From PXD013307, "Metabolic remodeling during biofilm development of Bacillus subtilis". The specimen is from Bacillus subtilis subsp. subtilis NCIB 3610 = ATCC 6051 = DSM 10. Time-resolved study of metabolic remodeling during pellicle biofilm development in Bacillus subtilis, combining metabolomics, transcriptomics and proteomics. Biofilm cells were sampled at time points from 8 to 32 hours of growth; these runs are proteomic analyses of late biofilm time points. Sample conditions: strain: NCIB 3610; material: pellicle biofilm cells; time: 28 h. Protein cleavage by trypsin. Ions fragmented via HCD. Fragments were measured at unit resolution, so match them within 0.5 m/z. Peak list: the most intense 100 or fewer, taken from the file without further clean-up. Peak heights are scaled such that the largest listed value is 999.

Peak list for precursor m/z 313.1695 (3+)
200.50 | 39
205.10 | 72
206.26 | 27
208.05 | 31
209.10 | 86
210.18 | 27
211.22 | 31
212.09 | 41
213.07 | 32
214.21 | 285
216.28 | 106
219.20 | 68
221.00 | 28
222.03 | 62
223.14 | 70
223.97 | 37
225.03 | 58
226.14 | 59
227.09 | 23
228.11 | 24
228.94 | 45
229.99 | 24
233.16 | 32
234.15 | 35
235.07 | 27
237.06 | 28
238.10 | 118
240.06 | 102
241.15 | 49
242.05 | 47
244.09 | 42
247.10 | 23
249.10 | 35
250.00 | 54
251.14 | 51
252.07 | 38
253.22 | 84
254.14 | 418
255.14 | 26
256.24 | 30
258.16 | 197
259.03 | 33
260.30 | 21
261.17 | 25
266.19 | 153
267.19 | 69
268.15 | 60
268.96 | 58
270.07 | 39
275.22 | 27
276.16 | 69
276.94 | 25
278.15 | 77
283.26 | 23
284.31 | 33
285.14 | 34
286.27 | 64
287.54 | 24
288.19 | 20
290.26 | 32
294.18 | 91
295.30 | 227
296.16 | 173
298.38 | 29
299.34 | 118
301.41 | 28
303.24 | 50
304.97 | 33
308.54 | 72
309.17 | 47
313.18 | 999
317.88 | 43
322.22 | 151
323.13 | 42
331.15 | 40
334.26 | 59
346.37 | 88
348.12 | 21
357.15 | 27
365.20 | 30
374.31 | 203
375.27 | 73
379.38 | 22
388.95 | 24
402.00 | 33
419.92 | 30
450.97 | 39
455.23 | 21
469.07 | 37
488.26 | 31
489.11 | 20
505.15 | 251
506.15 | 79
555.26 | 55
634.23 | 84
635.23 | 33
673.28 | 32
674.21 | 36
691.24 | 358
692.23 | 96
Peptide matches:
1) VFGEMAKR [99%]
Modified residues: none; Theoretical neutral mass: 936.4851 Da; Precursor error: +1.6 ppm; Bond coverage: 5 of 7; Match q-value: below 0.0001; From protein: Isoleucine--tRNA ligase (ileS, Q45477); Protein's organism: Bacillus subtilis; Stretches of unproven order: V1-F2, K7-R8
Fragment annotation:
ion	m/z
b2	247.10
y4^2	253.22
a3	276.16
y2	303.24
y6^2	346.37
y3	374.31
y3 13C	375.27
y4	505.15
y4 13C	506.15
y5	634.23
y6	691.24
y6 13C	692.23